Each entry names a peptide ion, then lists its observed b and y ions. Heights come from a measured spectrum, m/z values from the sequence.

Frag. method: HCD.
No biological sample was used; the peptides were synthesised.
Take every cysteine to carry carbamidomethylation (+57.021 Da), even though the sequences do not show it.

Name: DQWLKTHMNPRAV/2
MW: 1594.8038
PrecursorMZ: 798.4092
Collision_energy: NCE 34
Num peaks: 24
244.093 100 b2
345.224 1 y3
412.713 5 y7++
430.172 47 b3
442.277 27 y4
463.237 5 y8++
527.285 14 y9++
543.256 8 b4
556.320 19 y5
583.827 11 y10++
676.866 13 y11++
687.361 25 y6
704.351 2 b11++
739.870 2 b12++
740.896 7 y12++
772.399 6 b6
824.420 37 y7
909.458 2 b7
925.467 55 y8
1040.498 2 b8
1053.562 35 y9
1154.541 2 b9
1166.646 15 y10
1352.726 5 y11

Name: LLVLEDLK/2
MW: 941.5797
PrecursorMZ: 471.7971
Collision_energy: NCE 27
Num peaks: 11
147.113 6 y1
227.175 56 b2
260.197 39 y2
326.244 8 b3
358.713 4 y6++
375.224 12 y3
415.255 2 y7++
504.266 12 y4
617.350 35 y5
716.419 100 y6
829.503 17 y7

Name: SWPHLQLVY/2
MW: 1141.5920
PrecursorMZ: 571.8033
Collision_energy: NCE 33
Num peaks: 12
182.081 79 y1
274.119 35 b2
281.150 17 y2
371.171 2 b3
375.190 16 b6++
431.732 8 b7++
508.230 11 b4
621.314 14 b5
749.373 62 b6
862.457 100 b7
869.488 22 y7
961.525 22 b8

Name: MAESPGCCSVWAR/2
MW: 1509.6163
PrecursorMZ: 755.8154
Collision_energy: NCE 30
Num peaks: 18
175.119 8 y1
203.085 30 b2
246.156 7 y2
332.127 19 b3
419.159 7 b4
432.235 14 y3
469.702 3 y7++
531.304 4 y4
546.739 93 y9++
590.255 21 y10++
618.336 9 y5
778.366 15 y6
938.397 10 y7
995.419 26 y8
1092.471 100 y9
1179.503 29 y10
1308.546 11 y11
1379.583 3 y12

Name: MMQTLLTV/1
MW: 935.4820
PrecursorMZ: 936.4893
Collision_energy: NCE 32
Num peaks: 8
219.134 17 y2
263.088 36 b2
332.218 8 y3
391.147 100 b3
492.194 98 b4
605.279 52 b5
718.363 16 b6
819.410 8 b7

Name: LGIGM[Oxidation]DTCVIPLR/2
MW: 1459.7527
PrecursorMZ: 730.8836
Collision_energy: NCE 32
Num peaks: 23
171.113 7 b2
175.119 14 y1
284.197 2 b3
288.203 2 y2
341.218 3 b4
385.256 100 y3
488.254 2 b5
498.340 23 y4
560.778 1 y9++
589.289 2 y10++
597.408 11 y5
603.281 2 b6
645.831 2 y11++
674.342 1 y12++
757.439 21 y6
858.487 23 y7
963.427 4 b9
973.514 31 y8
1076.511 3 b10
1120.549 7 y9
1177.570 25 y10
1290.654 1 y11
1347.676 2 y12